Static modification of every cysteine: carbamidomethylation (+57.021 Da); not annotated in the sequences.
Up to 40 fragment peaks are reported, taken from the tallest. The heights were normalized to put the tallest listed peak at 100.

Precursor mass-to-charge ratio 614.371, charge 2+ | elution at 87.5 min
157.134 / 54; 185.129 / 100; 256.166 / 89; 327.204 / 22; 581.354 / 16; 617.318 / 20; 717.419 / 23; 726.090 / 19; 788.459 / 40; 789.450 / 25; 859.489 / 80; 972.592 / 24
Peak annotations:
y6: 717.419
y7 +A: 788.459
y8 +A: 859.489
y9 +L: 972.592
b2 +LA: 185.129
b3 +A: 256.166
a2: 157.134
internal-AALA: 327.204
Top hit: LAALAALDTQLK
Match confidence: 0.90
Formula: C55H98N14O17
Calculated monoisotopic mass: 1226.7234 Da
Explained intensity: 84%
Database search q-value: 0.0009
Precursor neutral mass: 1226.727 Da
Stretches of unproven order: L1-A2, L7-K12

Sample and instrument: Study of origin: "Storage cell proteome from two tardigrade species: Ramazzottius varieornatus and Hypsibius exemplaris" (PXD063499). Species listed for the study: Ramazzottius varieornatus and Hypsibius exemplaris. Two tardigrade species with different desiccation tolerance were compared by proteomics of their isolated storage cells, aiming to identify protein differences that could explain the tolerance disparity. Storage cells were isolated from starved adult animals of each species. Sample conditions: material: storage cells; treatment: starved 48 h. Proteolysis: trypsin. The instrument in this experiment was Orbitrap Exploris 480; ions were fragmented by HCD.